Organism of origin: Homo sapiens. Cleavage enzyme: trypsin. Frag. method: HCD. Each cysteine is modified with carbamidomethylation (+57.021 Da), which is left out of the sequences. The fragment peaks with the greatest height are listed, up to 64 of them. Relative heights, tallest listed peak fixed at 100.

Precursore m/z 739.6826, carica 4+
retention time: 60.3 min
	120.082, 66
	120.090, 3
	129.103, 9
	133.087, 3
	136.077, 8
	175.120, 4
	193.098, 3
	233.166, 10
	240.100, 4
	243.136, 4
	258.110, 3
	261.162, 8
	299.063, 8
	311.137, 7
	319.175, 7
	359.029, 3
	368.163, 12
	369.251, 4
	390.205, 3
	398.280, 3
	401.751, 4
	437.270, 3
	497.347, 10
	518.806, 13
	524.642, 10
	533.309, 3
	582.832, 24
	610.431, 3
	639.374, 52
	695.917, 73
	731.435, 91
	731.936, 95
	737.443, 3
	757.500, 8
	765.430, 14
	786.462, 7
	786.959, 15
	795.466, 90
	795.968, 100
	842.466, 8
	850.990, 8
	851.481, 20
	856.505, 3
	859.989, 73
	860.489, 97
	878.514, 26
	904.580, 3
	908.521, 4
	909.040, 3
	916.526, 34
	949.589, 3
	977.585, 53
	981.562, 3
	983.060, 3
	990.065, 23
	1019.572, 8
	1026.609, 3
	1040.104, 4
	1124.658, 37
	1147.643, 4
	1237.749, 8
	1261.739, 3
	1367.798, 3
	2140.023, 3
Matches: {"GYFLKGVLVFLEQALIQYALRTLGSR": 0.99}
Calculated mass: 2954.6746 Da | Share of listed intensity explained: 91% | Cleavages seen: 17 of 25 | Observed mass: 2954.701 Da | Residues the ladder does not order: G1-F3, L4-V7, L20-R21, T22-L23, G24-S25
Fragment matches: 120.082 imm. F, 136.077 imm. Y, 175.120 y1, 193.098 a2, 233.166 int(FL-CO), 240.100 int(EQ-H2O), 243.136 int(LE), 258.110 int(EQ), 261.162 int(FL), 319.175 y3, 368.163 b3, 369.251 int(GVLV), 390.205 int(FLE), 398.280 int(LKGV), 401.751 y7 2+, 437.270 y8 2+, 518.806 y9 2+, 533.309 y5, 582.832 y10 2+, 639.374 y11 2+, 695.917 y12 2+, 731.435 y13 2+, 731.936 y13 2+ isotope, 737.443 a7, 765.430 b7, 786.462 y14-H2O 2+, 786.959 y14-NH3 2+, 795.466 y14 2+, 795.968 y14 2+ isotope, 850.990 y15-H2O 2+, 851.481 y15-NH3 2+, 856.505 y8-NH3, 859.989 y15 2+, 860.489 y15 2+ isotope, 878.514 b8, 916.526 y16 2+, 949.589 a9, 977.585 b9, 990.065 y17 2+, 1019.572 y9-NH3, 1124.658 b10, 1237.749 b11